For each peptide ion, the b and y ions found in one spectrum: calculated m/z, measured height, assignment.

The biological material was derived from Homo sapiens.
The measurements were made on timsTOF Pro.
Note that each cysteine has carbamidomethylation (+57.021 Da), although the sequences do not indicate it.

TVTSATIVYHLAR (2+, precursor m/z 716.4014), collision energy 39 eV
201.123;22 b2
246.156;26 y2
302.171;22 b3
359.240;13 y3
389.203;18 b4
460.240;20 b5
496.299;43 y4
561.288;18 b6
659.362;68 y5
674.372;20 b7
758.431;100 y6
773.440;11 b8
871.515;48 y7
936.504;12 b9
972.562;61 y8
1043.600;24 y9
1130.632;29 y10
1231.679;32 y11
1257.684;13 b12

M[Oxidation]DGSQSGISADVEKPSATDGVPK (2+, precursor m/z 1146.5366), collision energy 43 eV
244.166;73 y2
263.070;66 b2
400.255;100 y4
407.123;58 b4
535.182;74 b5
622.214;85 b6
792.319;76 b8
871.452;28 y9
1065.415;49 b11
1293.526;42 b13

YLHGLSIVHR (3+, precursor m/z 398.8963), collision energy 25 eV
312.178;52 y2
411.246;100 y3
414.214;25 b3
459.767;66 y8++
471.235;27 b4
524.330;35 y4
584.319;44 b5
611.362;39 y5
671.351;46 b6
724.446;26 y6
781.468;52 y7
784.435;25 b7

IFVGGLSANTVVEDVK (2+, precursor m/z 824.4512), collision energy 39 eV
246.181;48 y2
261.160;86 b2
360.228;52 b3
361.208;30 y3
417.250;13 b4
474.271;25 b5
490.251;100 y4
587.355;5 b6
589.319;24 y5
674.387;12 b7
688.388;27 y6
745.424;16 b8
789.435;12 y7
859.467;21 b9
903.478;28 y8
960.515;11 b10
974.515;22 y9
1059.583;11 b11
1061.547;38 y10
1158.652;33 b12
1174.631;24 y11
1231.653;19 y12
1288.674;24 y13
1387.743;37 y14
1534.811;11 y15

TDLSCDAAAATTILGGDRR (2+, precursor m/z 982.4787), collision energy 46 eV
331.220;100 y2
503.268;64 y4
560.290;93 y5
692.256;32 b6
763.293;33 b7
834.330;81 b8
887.506;64 y8
976.404;19 b10
1059.591;55 y10
1130.628;13 y11
1178.499;31 b12
1272.702;29 y13
1461.689;52 b15

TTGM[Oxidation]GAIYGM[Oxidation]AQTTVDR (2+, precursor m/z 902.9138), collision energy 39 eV
389.214;58 y3
464.181;50 b5
490.262;54 y4
535.218;69 b6
591.310;50 y5
648.302;100 b7
719.368;51 y6
790.405;41 y7
811.365;43 b8
868.387;27 b9
937.441;50 y8
994.462;38 y9
1015.422;42 b10
1157.526;83 y10
1270.610;20 y11
1315.566;27 b13
1398.668;54 y13

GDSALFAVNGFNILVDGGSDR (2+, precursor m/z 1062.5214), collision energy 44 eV
260.088;6 b3
290.146;17 y2
331.125;34 b4
434.199;14 y4
444.209;23 b5
491.221;60 y5
591.277;19 b6
606.248;79 y6
662.314;59 b7
705.316;100 y7
761.383;60 b8
818.400;22 y8
875.426;25 b9
931.484;33 y9
932.447;13 b10
1045.527;28 y10
1079.516;44 b11
1192.596;5 y11
1249.617;40 y12
1306.643;18 b13
1363.660;19 y13
1462.729;20 y14
1533.766;10 y15